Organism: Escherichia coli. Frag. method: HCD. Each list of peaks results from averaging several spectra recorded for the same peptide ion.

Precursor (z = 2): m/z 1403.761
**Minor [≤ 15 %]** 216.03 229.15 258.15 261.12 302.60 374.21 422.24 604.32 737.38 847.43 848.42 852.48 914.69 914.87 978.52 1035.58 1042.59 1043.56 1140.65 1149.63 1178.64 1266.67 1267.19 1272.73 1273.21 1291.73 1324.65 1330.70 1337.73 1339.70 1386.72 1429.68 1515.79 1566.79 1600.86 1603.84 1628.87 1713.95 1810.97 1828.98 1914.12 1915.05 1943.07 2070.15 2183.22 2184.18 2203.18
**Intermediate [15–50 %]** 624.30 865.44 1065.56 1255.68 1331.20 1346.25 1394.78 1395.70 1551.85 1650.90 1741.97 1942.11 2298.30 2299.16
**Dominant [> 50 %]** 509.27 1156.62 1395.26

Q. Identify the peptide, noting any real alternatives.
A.
#1 DFGKRPQVLDVPYLLSIQLDSFQK - near certain, 99%

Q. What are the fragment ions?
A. y3 (422.24); y4 (509.27); y5 (624.30); y6 (737.38); y7 (865.44); y8 (978.52); y9 (1065.56); y10 (1178.64); y11 (1291.73); y13 (1551.85); y14 (1650.90); y19 (2203.18); y22^2 (1272.73); y23^2 (1346.25); b5 (604.32); b10 (1156.62); b11 (1255.68); b13 (1515.79); b14 (1628.87); b15 (1741.97); b16 (1828.98); b17 (1942.11); b18 (2070.15); b18^2 (1035.58); b19 (2183.22); b20 (2298.30); b20^2 (1149.63); b22^2 (1266.67); b23^2 (1330.70); y2-NH3 (258.15); y7-H2O (847.43); y7-NH3 (848.42); y23-NH3^2 (1337.73); b16-H2O (1810.97); b20-H2O^2 (1140.65); a15 (1713.95); precursor-H2O^2 (1394.78); precursor-NH3^2 (1395.26); int. PY (261.12); int. PYL (374.21); b22^2 iso1 (1267.19); b23^2 iso1 (1331.20)

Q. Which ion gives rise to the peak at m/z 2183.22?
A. The signal at m/z 2183.22 corresponds to b19, namely the first 19 residues (DFGKRPQVLDVPYLLSIQL), charge 1+.

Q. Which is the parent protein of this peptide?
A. DNA-directed RNA polymerase subunit beta (rpoB, P0A8V2), residues 14 to 37.

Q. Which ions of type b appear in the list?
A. b5, b10, b11, b13, b14, b15, b16, b17, b18, b19, b20, b22 and b23.